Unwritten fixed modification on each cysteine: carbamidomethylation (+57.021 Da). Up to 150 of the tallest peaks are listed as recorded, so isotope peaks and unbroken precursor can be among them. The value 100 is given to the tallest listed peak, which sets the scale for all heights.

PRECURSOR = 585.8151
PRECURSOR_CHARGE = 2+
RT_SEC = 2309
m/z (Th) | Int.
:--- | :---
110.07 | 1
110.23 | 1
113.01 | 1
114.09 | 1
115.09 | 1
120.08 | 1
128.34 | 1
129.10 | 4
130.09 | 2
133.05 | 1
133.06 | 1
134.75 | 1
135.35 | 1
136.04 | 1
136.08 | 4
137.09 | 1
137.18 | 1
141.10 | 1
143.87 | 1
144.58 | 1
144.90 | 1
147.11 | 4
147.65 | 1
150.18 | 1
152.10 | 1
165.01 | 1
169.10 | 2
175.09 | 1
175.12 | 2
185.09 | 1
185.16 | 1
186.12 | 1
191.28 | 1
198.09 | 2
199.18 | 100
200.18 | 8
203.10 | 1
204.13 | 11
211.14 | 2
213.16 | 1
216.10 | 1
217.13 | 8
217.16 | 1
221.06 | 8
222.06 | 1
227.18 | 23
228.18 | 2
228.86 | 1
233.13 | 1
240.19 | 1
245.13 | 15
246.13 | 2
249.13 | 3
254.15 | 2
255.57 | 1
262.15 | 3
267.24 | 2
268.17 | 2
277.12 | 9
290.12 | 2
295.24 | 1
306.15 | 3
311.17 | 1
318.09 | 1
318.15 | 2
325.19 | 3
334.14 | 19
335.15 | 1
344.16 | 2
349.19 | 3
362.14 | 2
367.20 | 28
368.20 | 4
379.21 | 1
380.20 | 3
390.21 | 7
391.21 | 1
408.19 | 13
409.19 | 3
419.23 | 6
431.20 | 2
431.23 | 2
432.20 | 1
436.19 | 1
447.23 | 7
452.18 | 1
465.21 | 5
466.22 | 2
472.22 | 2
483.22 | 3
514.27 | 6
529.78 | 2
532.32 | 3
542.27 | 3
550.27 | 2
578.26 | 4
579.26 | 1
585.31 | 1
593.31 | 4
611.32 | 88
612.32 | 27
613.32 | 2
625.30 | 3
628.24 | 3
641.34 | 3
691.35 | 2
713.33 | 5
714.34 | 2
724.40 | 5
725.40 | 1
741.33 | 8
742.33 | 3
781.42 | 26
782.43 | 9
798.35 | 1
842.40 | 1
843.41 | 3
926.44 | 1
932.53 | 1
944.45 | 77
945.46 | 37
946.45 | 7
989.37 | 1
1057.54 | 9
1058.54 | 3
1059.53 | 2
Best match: LIM[Dioxidation]GLPFYGK
Assignment confidence: 0.90
Lower-ranked matches: none close
Calculated monoisotopic mass: 1169.6155 Da
Mass error: +0.2 ppm
Matched intensity: 82%
Backbone bonds with an ion: 9 of 9
From protein: Chitinase ChiA (chiA, A5FB63)
Location: 304-313
Taxon: Flavobacterium johnsoniae
Fragment matches: y1 at 147.11, y2 at 204.13, y3 at 367.20, y4 at 514.27, y5 at 611.32, y6 at 724.40, y7 at 781.42, y8 at 944.45, y9 at 1057.54, b2 at 227.18, b3 at 390.21, b4 at 447.23, y1-H2O at 129.10, y1-NH3 at 130.09, y2-H2O at 186.12, y3-H2O at 349.19, a2 at 199.18, a4 at 419.23, LP internal at 211.14, PF-CO internal at 217.13, M[Dioxidation]G internal at 221.06, PF internal at 245.13, IM[Dioxidation]-CO internal at 249.13, GLP internal at 268.17, IM[Dioxidation] internal at 277.12, IM[Dioxidation]G internal at 334.14, PFY internal at 408.19, M[Dioxidation]GLP internal at 431.20, PFYG internal at 465.21, immonium F at 120.08, immonium Y at 136.08, a2 iso1 at 200.18, M[Dioxidation]G internal iso1 at 222.06, b2 iso1 at 228.18, PF internal iso1 at 246.13, IM[Dioxidation]G internal iso1 at 335.15, y3 iso1 at 368.20, b3 iso1 at 391.21, PFY internal iso1 at 409.19, PFYG internal iso1 at 466.22, y5 iso1 at 612.32, y5 iso2 at 613.32, y6 iso1 at 725.40, y7 iso1 at 782.43, y8 iso1 at 945.46, y8 iso2 at 946.45, y9 iso1 at 1058.54, y9 iso2 at 1059.53

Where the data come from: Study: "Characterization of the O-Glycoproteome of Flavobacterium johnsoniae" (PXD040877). Source species: Flavobacterium johnsoniae UW101. The sample: strain: UW101; extract: SDS-PAGE gel bands, trypsin digest. Peptides were generated by digestion with trypsin. For these measurements the instrument was Orbitrap Fusion Lumos.